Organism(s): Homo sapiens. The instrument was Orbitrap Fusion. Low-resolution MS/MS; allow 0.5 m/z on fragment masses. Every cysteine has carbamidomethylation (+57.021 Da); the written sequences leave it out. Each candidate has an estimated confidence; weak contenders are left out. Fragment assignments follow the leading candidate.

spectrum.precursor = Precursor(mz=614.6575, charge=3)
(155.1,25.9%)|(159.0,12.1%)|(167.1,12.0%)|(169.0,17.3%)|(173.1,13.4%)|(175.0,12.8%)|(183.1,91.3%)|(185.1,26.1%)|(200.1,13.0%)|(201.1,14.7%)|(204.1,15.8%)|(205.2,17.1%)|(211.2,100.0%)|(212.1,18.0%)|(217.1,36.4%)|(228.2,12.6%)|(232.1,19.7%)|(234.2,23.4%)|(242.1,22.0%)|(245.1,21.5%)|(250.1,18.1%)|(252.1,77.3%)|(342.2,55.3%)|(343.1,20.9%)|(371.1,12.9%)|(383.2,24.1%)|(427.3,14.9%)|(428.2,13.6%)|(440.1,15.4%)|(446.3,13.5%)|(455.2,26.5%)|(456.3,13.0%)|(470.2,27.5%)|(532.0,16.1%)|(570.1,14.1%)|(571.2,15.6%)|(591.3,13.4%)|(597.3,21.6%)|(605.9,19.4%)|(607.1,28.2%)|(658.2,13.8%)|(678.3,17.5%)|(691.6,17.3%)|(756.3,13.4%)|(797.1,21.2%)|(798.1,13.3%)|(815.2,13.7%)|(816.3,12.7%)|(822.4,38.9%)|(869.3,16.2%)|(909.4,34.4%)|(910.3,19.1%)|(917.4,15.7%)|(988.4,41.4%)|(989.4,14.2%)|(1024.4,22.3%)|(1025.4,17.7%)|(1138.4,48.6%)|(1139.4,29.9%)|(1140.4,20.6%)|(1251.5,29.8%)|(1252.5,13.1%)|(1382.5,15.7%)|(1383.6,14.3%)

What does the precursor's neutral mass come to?
1840.951 Da, the result of (m/z minus 1.00728) times 3.

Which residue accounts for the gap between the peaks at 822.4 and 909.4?
For a gap of 87.0, the match is serine (S), with residue mass 87.0.

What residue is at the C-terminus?
Lysine (K).

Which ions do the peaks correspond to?
155.1 y1, 232.1 b2-H2O, 234.2 y2-H2O, 250.1 b2, 252.1 y2, 342.2 y10+++, 383.2 y3, 446.3 y9-H2O++, 455.2 y9++, 470.2 y4, 591.3 b5, 607.1 y5, 678.3 y6, 691.6 y13++, 797.1 y15++, 822.4 y8, 909.4 y9, 910.3 y9 isotope, 1024.4 y10, 1025.4 y10 isotope, 1138.4 y11, 1139.4 y11 isotope, 1251.5 y12, 1252.5 y12 isotope, 1382.5 y13, 1383.6 y13 isotope

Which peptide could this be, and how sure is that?
K(+8.01)IPLMLNDSGSAHSMPK(+8.01) (0.99)

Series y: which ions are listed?
y1, y2, y3, y4, y5, y6, y8, y9, y10, y11, y12, y13 and y15.

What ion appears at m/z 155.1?
Peak m/z 155.1 -> y1: the last residue (K), charge 1+.